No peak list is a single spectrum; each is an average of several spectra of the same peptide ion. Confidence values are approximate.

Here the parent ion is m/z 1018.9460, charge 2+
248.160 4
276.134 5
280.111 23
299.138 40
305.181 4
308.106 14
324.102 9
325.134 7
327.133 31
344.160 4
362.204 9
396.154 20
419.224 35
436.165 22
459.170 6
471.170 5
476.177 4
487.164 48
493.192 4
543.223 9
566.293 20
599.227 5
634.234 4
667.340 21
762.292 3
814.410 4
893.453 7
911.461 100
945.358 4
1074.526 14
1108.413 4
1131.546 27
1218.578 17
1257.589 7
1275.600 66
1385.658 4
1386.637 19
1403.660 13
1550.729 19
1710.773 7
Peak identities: 248.160 y2, 305.181 y3, 362.204 y4, 419.224 y5, 566.293 y6, 667.340 y7, 814.410 y8, 911.461 y9, 1074.526 y10, 1131.546 y11, 1218.578 y12, 1275.600 y13, 1403.660 y14, 1550.729 y15, 327.133 b2, 487.164 b3, 634.234 b4, 762.292 b5, 893.453 y9-H2O, 1257.589 y13-H2O, 1385.658 y14-H2O, 1386.637 y14-NH3, 945.358 b8-H2O, 1108.413 b9-H2O, 299.138 a2, 459.170 a3, 276.134 FQ internal, 280.111 C[Carbamidomethyl]F-CO internal, 308.106 C[Carbamidomethyl]F internal, 324.102 YC[Carbamidomethyl] internal, 436.165 C[Carbamidomethyl]FQ internal, 471.170 YC[Carbamidomethyl]F internal, 493.192 C[Carbamidomethyl]FQG internal, 599.227 YC[Carbamidomethyl]FQ internal
Candidates:
- YYC[Carbamidomethyl]FQGSGYPFTFGGGTK - near certain, 99%
Mods: carbamidomethylation on C3
Formula: C96H125N21O27S
Calculated monoisotopic mass: 2035.8774 Da
Order not shown by the fragments: T17-K18

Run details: The spectra were recorded with HCD fragmentation.